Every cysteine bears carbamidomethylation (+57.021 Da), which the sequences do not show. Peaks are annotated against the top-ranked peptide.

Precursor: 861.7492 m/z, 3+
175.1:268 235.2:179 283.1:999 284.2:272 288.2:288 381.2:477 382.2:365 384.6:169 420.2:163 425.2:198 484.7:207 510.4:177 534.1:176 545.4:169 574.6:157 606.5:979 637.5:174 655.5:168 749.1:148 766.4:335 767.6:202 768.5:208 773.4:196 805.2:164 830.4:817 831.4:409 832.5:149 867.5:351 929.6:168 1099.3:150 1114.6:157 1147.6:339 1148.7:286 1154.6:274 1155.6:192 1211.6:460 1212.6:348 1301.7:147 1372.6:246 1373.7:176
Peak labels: y(2) +HK at 284.2; y(3) +P at 381.2; y(7) at 773.4; y(8) +G at 830.4; y(9) +V at 929.6; y(11) +GQ at 1114.6; y(12) +P at 1211.6; y(12)²⁺ at 606.5; b(7) at 768.5; b(7)²⁺ at 384.6; b(8) +V at 867.5; b(9)²⁺ +T at 484.7; b(11) +EG at 1154.6; b(12) +F at 1301.7; b(13) +A at 1372.6; y(8) iso1 at 831.4; b(11) iso1 at 1155.6; y(12) iso1 at 1212.6; b(13) iso1 at 1373.7
Top candidate: LM[Oxidation]AGHELVTEGFAPGQVGSSAM[Oxidation]PHK [secure, 99%]
Molecular formula: C111H175N31O36S2; Calculated mass: 2582.2257 Da; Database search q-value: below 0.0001; From protein: Adenylosuccinate lyase (purB, A0R4I6); Protein positions: 261-285; Organism: Mycolicibacterium smegmatis; Measured neutral mass: 2582.226 Da; Residues the ladder does not order: L1-L7, E10-G11, G15-Q16, S19-M22, H24-K25

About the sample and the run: Taxon: Mycolicibacterium smegmatis. Sample conditions: material: whole cells; medium: Middlebrook 7H9; time: mid-exponential phase (OD600 0.8); genotype: wild type. For digestion, trypsin was used. Measured on Orbitrap Fusion. Fragment m/z values are accurate only to about 0.5.